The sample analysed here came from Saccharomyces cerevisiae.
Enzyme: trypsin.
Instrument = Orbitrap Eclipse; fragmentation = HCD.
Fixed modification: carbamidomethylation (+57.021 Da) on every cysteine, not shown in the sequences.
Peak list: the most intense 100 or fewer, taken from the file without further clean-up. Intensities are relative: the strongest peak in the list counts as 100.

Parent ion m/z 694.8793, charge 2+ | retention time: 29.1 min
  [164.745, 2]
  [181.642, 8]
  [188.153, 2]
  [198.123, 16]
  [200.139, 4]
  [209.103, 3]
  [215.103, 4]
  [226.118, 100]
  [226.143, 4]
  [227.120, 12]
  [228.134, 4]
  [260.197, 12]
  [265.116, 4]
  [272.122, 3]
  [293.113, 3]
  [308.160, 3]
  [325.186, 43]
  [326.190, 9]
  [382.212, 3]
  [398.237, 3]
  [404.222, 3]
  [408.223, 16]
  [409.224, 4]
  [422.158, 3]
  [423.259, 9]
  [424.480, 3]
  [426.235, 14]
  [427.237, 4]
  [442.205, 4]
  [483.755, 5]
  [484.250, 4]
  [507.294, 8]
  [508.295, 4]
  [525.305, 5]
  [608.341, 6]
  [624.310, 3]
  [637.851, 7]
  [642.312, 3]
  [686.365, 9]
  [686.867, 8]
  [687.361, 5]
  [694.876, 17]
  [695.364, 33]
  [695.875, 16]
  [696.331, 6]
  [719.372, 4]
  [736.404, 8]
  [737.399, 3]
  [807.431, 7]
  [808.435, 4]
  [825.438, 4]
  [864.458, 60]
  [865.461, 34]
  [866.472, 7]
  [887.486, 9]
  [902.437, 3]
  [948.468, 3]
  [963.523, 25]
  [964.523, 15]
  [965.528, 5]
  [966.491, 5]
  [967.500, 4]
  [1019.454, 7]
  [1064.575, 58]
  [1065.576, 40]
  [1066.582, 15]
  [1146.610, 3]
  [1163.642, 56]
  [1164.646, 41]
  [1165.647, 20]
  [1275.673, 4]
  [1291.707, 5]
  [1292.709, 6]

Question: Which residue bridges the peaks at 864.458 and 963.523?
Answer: Difference 99.065, in line with valine (V) (residue mass 99.068).

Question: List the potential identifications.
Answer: PQVTVGAQNAYLK (confident)

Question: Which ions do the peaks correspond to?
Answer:
198.123	a2
200.139	internal QV-CO
226.118	b2
227.120	b2 isotope
228.134	internal QV
260.197	y2
308.160	b3-NH3
325.186	b3
326.190	b3 isotope
398.237	a4
404.222	y7++
408.223	b4-H2O
409.224	b4-H2O isotope
423.259	y3
426.235	b4
427.237	b4 isotope
507.294	b5-H2O
508.295	b5-H2O isotope
525.305	b5
608.341	y5
686.365	precursor-NH3++
686.867	precursor-NH3++ isotope
694.876	precursor++
719.372	y6-NH3
736.404	y6
807.431	y7
808.435	y7 isotope
864.458	y8
865.461	y8 isotope
866.472	y8 2nd isotope
963.523	y9
964.523	y9 isotope
965.528	y9 2nd isotope
966.491	b10
967.500	b10 isotope
1064.575	y10
1065.576	y10 isotope
1066.582	y10 2nd isotope
1146.610	y11-NH3
1163.642	y11
1164.646	y11 isotope
1165.647	y11 2nd isotope
1291.707	y12
1292.709	y12 isotope

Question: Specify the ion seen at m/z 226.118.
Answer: The signal at m/z 226.118 corresponds to b2, namely the first 2 residues (PQ), charge 1+.

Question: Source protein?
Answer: Triosephosphate isomerase (TPI1, P00942), residues 57 to 69.